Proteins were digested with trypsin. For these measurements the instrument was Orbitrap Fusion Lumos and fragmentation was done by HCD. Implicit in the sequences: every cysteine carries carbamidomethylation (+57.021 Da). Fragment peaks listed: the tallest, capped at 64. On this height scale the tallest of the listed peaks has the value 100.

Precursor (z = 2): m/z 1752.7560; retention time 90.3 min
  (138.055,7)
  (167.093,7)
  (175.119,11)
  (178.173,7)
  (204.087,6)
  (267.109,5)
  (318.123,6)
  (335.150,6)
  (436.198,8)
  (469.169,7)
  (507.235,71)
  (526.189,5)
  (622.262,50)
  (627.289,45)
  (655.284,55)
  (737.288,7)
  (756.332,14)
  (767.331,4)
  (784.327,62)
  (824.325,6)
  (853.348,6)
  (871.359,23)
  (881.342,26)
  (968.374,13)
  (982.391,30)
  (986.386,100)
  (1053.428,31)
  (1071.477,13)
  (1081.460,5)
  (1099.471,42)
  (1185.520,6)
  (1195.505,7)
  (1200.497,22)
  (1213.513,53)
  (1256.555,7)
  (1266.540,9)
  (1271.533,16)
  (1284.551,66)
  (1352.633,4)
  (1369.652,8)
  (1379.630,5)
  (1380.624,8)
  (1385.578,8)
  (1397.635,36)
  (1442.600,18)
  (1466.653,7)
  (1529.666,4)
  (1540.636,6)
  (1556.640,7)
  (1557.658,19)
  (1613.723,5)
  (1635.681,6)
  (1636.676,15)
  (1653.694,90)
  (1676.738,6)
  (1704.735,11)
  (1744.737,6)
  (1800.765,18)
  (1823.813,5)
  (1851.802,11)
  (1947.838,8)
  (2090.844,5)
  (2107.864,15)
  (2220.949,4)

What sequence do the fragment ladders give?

Precursor: m/z 1752.7560; charge: 2+; neutral mass: 3503.497 Da.

With water plus a proton (19.018) as the starting point, the y ladder from the C-terminus reads:
y1 175.119: +156.101 = R
y2 335.150: +160.031 = C(+57.02)
y3 436.198: +101.048 = T
y4 507.235: +71.037 = A
y5 622.262: +115.027 = D
y6 737.288: +115.026 = D
y7 824.325: +87.037 = S
y8 881.342: +57.017 = G
y9 982.391: +101.049 = T
y10 1053.428: +71.037 = A
y11 1200.497: +147.069 = F
y12 1271.533: +71.036 = A
y13 1385.578: +114.045 = N
y14 1442.600: +57.022 = G
y15 1556.640: +114.040 = N
y16 1653.694: +97.054 = P
y17 1800.765: +147.071 = F
y18 1947.838: +147.073 = F
y19 2107.864: +160.026 = C(+57.02)
y20 2220.949: +113.085 = L/I
Delta mass, final y ion to intact peptide (MH+): 1283.56 = an unresolved gap

b-ion series, N-terminus onward, starting at 1.007 (a proton):
b ion 655.284: +654.277 = an unresolved gap
b ion 784.327: +129.043 = E
b ion 871.359: +87.032 = S
b ion 986.386: +115.027 = D
b ion 1099.471: +113.085 = L/I
b ion 1213.513: +114.042 = N
b ion 1284.551: +71.038 = A
b ion 1397.635: +113.084 = L/I
b ion 1557.658: +160.023 = C(+57.02)
b ion 1704.735: +147.077 = F
b ion 1851.802: +147.067 = F

Combined: <654.277>ESDLNALCFFPNGNAFATGSDDATCR. These steps give only the mass of each gap. Any L could be I.

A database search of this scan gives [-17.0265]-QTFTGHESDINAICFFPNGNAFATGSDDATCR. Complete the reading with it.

654.277: [-17.0265]-QTFTGH, 654.276 by calculation
Total: 3503.478 Da calculated, 3503.497 Da from the precursor.

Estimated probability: 0.99
Assignments: y1 (175.119), int(HE) (267.109), y2-NH3 (318.123), y2 (335.150), y3 (436.198), int(HESD) (469.169), y4 (507.235), y5 (622.262), a6 (627.289), b6 (655.284), y6 (737.288), a7 (756.332), b7 (784.327), y7 (824.325), b8-H2O (853.348), b8 (871.359), y8 (881.342), b9-H2O (968.374), y9 (982.391), b9 (986.386), y10 (1053.428), a10 (1071.477), b10-H2O (1081.460), b10 (1099.471), a11 (1185.520), b11-H2O (1195.505), y11 (1200.497), b11 (1213.513), a12 (1256.555), b12-H2O (1266.540), y12 (1271.533), b12 (1284.551), b13-H2O (1379.630), b13-H2O isotope (1380.624), y13 (1385.578), b13 (1397.635), y14 (1442.600), a14 (1529.666), b14-NH3 (1540.636), y15 (1556.640), b14 (1557.658), y16-H2O (1635.681), y16-NH3 (1636.676), y16 (1653.694), a15 (1676.738), b15 (1704.735), y17 (1800.765), a16 (1823.813), b16 (1851.802), y18 (1947.838), y19-NH3 (2090.844), y19 (2107.864), y20 (2220.949)